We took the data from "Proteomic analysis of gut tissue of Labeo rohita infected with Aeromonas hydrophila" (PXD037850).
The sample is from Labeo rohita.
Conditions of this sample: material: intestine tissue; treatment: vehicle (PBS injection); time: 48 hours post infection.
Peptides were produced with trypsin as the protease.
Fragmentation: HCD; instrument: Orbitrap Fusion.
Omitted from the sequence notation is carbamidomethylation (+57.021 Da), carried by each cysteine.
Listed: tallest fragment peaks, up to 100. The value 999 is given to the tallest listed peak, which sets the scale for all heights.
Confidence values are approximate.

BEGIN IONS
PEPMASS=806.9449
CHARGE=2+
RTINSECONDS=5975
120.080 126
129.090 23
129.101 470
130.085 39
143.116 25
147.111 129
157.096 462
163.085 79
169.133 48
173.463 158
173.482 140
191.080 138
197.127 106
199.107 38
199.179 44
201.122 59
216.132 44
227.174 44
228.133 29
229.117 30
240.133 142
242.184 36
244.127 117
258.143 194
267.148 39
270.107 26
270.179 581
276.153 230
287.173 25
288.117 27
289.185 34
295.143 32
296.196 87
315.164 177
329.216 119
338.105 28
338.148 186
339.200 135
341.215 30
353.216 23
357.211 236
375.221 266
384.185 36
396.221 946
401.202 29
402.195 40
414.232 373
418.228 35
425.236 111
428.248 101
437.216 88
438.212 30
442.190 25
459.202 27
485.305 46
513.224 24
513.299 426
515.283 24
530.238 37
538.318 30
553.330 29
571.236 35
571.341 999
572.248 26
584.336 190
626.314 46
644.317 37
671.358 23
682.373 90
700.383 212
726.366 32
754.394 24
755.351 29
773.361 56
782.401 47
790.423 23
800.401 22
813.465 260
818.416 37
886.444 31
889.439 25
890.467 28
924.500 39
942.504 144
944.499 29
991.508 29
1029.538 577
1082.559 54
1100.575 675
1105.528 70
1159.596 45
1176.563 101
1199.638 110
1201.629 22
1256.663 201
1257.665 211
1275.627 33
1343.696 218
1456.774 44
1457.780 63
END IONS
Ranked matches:
1. (carb)-IISGVASELEPVVEK (fairly high)
Modified residues: carbamylation on the N-terminus | Molecular formula: C71H121N17O25 | Calculated mass: 1611.8720 Da | Precursor error: +2.0 ppm | Intensity explained: 78% | Precursor neutral mass: 1611.875 Da | Order not shown by the fragments: P11-V12
Ion assignments:
a1 129.10
y1-NH3 130.09
y1 147.11
b1 157.10
internal PV-CO 169.13
internal PV 197.13
internal IS 201.12
internal GVA 228.13
internal VE 229.12
a2 242.18
internal SGV 244.13
y2-H2O 258.14
internal ASE-H2O 270.11
b2 270.18
y2 276.15
internal ASE 288.12
internal PVV 296.20
internal SGVA 315.16
a3 329.22
b3-H2O 339.20
b3 357.21
y3 375.22
b4-H2O 396.22
internal ASEL 401.20
b4 414.23
internal EPVV 425.24
internal SELE 459.20
a5 485.31
b5 513.30
y5-H2O 553.33
y5 571.34
b6 584.34
y6-H2O 682.37
y6 700.38
b8-H2O 782.40
y7 813.47
y8-H2O 924.50
y8 942.50
y9 1029.54
y10-H2O 1082.56
y10 1100.58
y11 1199.64
y12 1256.66
y12 isotope 1257.67
y13 1343.70
y14 1456.77
y14 isotope 1457.78